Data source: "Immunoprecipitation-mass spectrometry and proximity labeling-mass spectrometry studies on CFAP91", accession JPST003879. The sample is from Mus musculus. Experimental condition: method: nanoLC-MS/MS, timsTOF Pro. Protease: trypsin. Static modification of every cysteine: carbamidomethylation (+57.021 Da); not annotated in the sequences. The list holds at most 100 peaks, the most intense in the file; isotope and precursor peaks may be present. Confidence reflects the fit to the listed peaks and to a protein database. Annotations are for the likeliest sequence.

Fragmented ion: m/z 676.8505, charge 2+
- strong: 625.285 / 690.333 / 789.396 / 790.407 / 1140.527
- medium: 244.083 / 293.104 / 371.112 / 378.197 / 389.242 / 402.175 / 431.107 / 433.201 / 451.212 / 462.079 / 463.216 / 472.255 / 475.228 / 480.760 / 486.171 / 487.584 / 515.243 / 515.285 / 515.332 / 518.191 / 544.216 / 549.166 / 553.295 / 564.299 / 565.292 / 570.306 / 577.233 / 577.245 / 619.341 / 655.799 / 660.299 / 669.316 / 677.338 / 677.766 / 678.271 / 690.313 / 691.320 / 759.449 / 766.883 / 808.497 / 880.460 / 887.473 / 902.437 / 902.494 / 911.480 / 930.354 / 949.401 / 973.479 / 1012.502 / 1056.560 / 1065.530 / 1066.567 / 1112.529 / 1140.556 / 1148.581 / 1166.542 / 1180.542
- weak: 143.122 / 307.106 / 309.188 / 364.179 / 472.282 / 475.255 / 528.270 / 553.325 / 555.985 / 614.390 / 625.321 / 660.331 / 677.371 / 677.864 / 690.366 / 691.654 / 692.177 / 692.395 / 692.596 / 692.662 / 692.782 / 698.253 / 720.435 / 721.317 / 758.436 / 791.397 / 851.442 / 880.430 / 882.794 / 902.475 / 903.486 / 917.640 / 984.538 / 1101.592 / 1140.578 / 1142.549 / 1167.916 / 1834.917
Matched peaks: internal TYL 378.197, b4-18 433.201, b4 451.212, b5 564.299, y5 577.245, y6 690.333, b7-18 758.436, y7 789.396, y8 902.475, y8 isotope 903.486, y9 1065.530, y10-18 1148.581
Match: SVTYLVLDEADK (fairly high, 90%)
Modifications: none; Calculated monoisotopic mass: 1351.6871 Da; Cleavages seen: 5 of 11; Protein's organism: Mus musculus; Neutral mass: 1351.686 Da; Order taken from the database: S1-T3, D8-K12